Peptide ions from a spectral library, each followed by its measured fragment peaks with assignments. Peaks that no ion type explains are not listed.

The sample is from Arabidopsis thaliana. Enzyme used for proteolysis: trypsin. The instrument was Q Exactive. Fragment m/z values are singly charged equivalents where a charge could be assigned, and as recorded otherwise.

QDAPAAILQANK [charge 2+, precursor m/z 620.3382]
BEGIN PEAKS
x=925.538 y=1000 y9;
x=244.091 y=586 b2;
x=315.128 y=433 b3;
x=573.332 y=300 y5;
x=757.455 y=272 y7;
x=611.328 y=214 prec-H2O++;
x=686.416 y=208 y6;
x=996.577 y=196 y10;
x=463.274 y=192 y9++;
x=537.228 y=184 b6-NH3;
x=147.112 y=182 y1;
x=828.486 y=164 y8;
x=649.326 y=131 b7-H2O;
x=169.096 y=128 int. AP;
x=129.102 y=121 y1-H2O;
x=240.133 y=108 int. APA;
x=297.119 y=108 b3-H2O;
x=261.154 y=95 y2
END PEAKS
Confidence in the match: 0.99

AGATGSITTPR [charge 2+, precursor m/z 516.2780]
BEGIN PEAKS
x=731.400 y=1000 y7;
x=674.379 y=461 y6;
x=474.265 y=456 y4;
x=832.447 y=420 y8;
x=587.348 y=297 y5;
x=155.081 y=197 int. AT-H2O;
x=200.102 y=156 b3;
x=255.143 y=134 y2-NH3;
x=885.473 y=131 y9-H2O;
x=471.750 y=120 y10-H2O++;
x=272.170 y=118 y2;
x=129.065 y=116 b2;
x=814.437 y=107 y8-H2O;
x=175.118 y=89 y1;
x=212.102 y=83 int. GAT-H2O;
x=373.218 y=83 y3;
x=173.091 y=80 int. AT;
x=713.388 y=70 y7-H2O;
x=656.369 y=64 y6-H2O;
x=230.112 y=60 int. GAT;
x=301.149 y=51 b4;
x=201.122 y=39 int. SI;
x=283.138 y=39 b4-H2O;
x=159.076 y=31 int. TG;
x=203.102 y=24 int. TT;
x=145.096 y=22 int. AT-CO;
x=185.091 y=21 int. TT-H2O;
x=273.154 y=21 a4;
x=456.255 y=20 y4-H2O;
x=356.192 y=19 y3-NH3;
x=540.273 y=18 b7-H2O;
x=903.484 y=17 y9;
x=246.107 y=16 int. TGS;
x=427.193 y=14 b6-H2O;
x=340.160 y=12 b5-H2O;
x=173.127 y=11 int. SI-CO
END PEAKS
Confidence in the match: 0.99